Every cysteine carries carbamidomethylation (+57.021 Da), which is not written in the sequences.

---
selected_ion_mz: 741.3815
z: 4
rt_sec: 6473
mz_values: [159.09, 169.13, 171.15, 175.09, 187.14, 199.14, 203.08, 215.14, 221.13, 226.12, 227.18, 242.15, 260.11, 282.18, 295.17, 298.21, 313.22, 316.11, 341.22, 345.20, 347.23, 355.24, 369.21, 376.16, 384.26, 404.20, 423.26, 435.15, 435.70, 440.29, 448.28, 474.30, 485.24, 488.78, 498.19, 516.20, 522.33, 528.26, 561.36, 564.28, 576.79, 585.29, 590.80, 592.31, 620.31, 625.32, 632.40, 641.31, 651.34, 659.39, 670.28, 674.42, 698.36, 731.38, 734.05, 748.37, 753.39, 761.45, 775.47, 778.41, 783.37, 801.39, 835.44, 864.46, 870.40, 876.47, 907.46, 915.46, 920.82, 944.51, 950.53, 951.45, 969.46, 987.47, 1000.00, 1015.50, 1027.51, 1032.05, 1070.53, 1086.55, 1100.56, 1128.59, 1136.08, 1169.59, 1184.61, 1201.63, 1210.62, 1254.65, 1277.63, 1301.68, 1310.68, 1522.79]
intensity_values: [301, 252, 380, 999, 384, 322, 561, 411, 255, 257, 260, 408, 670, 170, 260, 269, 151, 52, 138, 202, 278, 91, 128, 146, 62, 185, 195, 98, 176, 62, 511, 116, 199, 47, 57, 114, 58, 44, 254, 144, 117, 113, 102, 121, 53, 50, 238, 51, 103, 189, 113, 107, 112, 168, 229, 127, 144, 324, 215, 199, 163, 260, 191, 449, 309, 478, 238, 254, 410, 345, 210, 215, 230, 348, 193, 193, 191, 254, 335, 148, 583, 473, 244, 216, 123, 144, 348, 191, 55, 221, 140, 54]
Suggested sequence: MAGLGLYGHYVR(+0.98)PHVGTYLDEAITSIK
Certainty: 65%
Also possible: MAGLGLYGHYVRPHVGTYLDEAITSIK with an M+1 precursor (5%)
The 1 Da shift has two readings: isotope or deamidation.
Measured neutral mass: 2961.497 Da
Assignments (top candidate): 175.09 is a_2 | 260.11 is b_3 | 1100.56 is y_19^2+ | 203.08 is b_2 | 448.28 is y_4 | 876.47 is y_8 | 920.82 is y_25^3+ | 242.15 is int. AGL | 1210.62 is y_21^2+ | 944.51 is y_26^3+ | 761.45 is y_7 | 347.23 is y_3 | 801.39 is b_22^3+ | 561.36 is y_5 | 1032.05 is y_18^2+ | 632.40 is y_6 | 734.05 is y_19^3+ | 1201.63 is y_21-H2O^2+ | 1310.68 is y_12 | 341.22 is int. GLGL | 316.11 is int. DEA

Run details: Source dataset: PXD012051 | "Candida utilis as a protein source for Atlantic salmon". Taxon: Salmo salar. Digested with trypsin. Data were collected on Q Exactive.